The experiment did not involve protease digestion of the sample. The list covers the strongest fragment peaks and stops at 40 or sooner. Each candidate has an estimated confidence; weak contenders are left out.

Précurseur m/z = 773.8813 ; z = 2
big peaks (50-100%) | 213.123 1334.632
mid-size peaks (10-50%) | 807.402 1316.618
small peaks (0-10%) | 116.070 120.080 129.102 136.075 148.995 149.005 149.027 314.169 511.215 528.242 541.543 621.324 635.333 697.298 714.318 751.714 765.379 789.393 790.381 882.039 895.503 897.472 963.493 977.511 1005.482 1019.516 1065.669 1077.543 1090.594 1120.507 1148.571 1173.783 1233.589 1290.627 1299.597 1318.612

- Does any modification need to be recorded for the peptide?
  No modification to report.

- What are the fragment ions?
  {"y1": 116.07, "imm. Y": 136.08, "y2": 213.12, "y3": 314.17, "b6-NH3": 511.22, "b6": 528.24, "b7-NH3": 697.30, "b7": 714.32, "b9": 1005.48, "y8": 1019.52, "b10": 1120.51, "b11": 1233.59, "b12-H2O": 1316.62, "b12": 1334.63}

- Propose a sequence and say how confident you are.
  GEANGVWKYDLTPP
Match probability: 99%